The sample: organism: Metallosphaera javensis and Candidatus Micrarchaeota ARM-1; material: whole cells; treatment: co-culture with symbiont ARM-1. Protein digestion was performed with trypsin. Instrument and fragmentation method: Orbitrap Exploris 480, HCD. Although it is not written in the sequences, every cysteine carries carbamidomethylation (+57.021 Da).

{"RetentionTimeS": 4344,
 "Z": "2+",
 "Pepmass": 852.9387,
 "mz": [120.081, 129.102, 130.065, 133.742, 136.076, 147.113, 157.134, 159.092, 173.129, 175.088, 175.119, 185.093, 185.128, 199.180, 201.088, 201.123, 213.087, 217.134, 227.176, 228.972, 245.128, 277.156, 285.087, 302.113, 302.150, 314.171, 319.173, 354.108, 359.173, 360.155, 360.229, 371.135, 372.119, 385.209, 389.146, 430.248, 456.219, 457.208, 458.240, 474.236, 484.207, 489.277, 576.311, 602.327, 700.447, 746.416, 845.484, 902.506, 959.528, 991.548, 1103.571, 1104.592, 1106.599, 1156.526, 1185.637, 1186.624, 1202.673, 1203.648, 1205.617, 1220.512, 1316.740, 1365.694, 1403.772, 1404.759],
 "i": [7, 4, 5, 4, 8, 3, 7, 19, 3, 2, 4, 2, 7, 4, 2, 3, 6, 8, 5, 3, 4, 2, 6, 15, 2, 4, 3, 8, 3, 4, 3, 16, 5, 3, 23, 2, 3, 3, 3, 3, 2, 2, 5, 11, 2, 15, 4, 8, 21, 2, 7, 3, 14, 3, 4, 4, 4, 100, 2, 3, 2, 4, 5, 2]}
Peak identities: 1203.648 is y13+ | 389.146 is b3+ | 959.528 is y11+ | 159.092 is imm W | 371.135 is b3-H2O+ | 746.416 is y8+ | 302.113 is b2+ | 1106.599 is y12+ | 602.327 is y13++ | 902.506 is y10+ | 217.134 is internal PF-CO | 120.081 is imm F | 576.311 is y6+ | 1403.772 is y15+ | 1185.637 is y13-H2O+ | 245.128 is internal PF | 175.119 is y1+ | 845.484 is y9+ | 1186.624 is y13-NH3+ | 201.123 is internal SL | 319.173 is y3+ | 173.129 is internal SL-CO | 359.173 is internal PFGG | 458.240 is internal PFGGV | 489.277 is y5+ | 302.150 is internal PFG | 1316.740 is y14+
First choice: WDSLPFGGVGLSGIGSR 99%
PTMs: none
Molecular formula: C77H117N21O23
Precursor error: -0.2 ppm
Share of listed intensity explained: 68%
Precursor neutral mass: 1703.863 Da
Order taken from the database: W1-D2, G10-L11, G13-I14, G15-S16